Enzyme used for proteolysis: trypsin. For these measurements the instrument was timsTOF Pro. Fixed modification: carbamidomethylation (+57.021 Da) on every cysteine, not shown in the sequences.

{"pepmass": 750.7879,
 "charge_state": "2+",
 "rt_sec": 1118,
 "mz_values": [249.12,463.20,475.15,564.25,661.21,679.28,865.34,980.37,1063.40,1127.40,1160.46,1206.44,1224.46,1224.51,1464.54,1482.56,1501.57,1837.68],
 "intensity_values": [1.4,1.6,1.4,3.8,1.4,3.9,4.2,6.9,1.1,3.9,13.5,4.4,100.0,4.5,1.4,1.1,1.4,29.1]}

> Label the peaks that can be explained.
| m/z | ion |
|---|---|
| 463.20 | y3 +CQR |
| 564.25 | y4 +T |
| 679.28 | y5 +D |
| 865.34 | y7 +DA |
| 980.37 | y8 +D |
| 1127.40 | y9 +M[Oxidation] |
| 1224.46 | y10 +P |
| 1063.40 | y9-CH4SO |
| 1160.46 | y10-CH4SO |
| 1206.44 | y10-H2O |
| 249.12 | a2 |
| 475.15 | int. PM[Oxidation]DD |
| 661.21 | int. PM[Oxidation]DDAD |

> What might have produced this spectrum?
  FEPM[Oxidation]DDADTCQR, 0.99

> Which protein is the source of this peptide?
Apple domain-containing protein (A0A8C9XY26, Sander lucioperca), residues 249 to 260.

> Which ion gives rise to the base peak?
m/z 1224.46: y10, the last 10 residues (PMDDADTCQR), charge 1+.

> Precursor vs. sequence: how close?
Theory gives m/z 750.7901; the error is then -3.0 ppm.

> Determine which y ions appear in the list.
y3, y4, y5, y7, y8, y9 and y10.